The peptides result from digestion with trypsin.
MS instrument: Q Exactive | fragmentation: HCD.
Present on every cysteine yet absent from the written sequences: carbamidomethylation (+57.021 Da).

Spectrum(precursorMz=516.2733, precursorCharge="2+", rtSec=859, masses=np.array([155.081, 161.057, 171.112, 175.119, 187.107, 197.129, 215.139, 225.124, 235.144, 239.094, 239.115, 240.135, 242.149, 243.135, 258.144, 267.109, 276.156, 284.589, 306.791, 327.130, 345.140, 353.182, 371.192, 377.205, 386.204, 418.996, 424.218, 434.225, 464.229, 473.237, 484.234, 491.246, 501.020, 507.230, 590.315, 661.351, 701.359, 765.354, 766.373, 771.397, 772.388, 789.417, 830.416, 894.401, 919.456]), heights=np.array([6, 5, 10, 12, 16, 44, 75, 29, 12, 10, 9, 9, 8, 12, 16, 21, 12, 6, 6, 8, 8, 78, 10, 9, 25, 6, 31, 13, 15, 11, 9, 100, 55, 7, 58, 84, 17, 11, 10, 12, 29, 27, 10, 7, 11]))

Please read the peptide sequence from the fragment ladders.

The precursor at m/z 516.2733, charge 2+, has a neutral mass of 1030.532 Da.

Start at 19.018 (water plus a proton) and follow the y series from the C-terminus:
y2 276.156: +257.138 = possibly E + K, or R + T (order not shown)
y3 377.205: +101.049 = T
y4 434.225: +57.020 = G
y5 491.246: +57.021 = G
y6 590.315: +99.069 = V
y7 661.351: +71.036 = A
y8 789.417: +128.066 = Q
MH+ exceeds the last y ion by 242.12, corresponding to possibly E + L/I, or K + N (order not shown)

From the N-terminus, the b series, with one proton (1.007) as its origin:
b2 243.135: +242.128 = possibly E + L/I, or K + N (order not shown)
b3 371.192: +128.057 = Q

These steps get as far as <242.128>QAVGGT<257.138>, leaving the gaps open.

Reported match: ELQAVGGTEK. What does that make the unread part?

242.128 Da is EL, whose residues add up to 242.127.
257.138 Da is EK, whose residues add up to 257.138.
The whole peptide comes to 1030.529 Da, against 1030.532 measured.

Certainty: very strong
Fragment ions: [(276.156, "y2"), (377.205, "y3"), (434.225, "y4"), (491.246, "y5"), (590.315, "y6"), (661.351, "y7"), (789.417, "y8"), (243.135, "b2"), (371.192, "b3"), (258.144, "y2-H2O"), (473.237, "y5-H2O"), (771.397, "y8-H2O"), (772.388, "y8-NH3"), (386.204, "y8-H2O(2+)"), (225.124, "b2-H2O"), (353.182, "b3-H2O"), (424.218, "b4-H2O"), (215.139, "a2"), (171.112, "internal AV"), (242.149, "internal LQ"), (345.140, "internal GGTE")]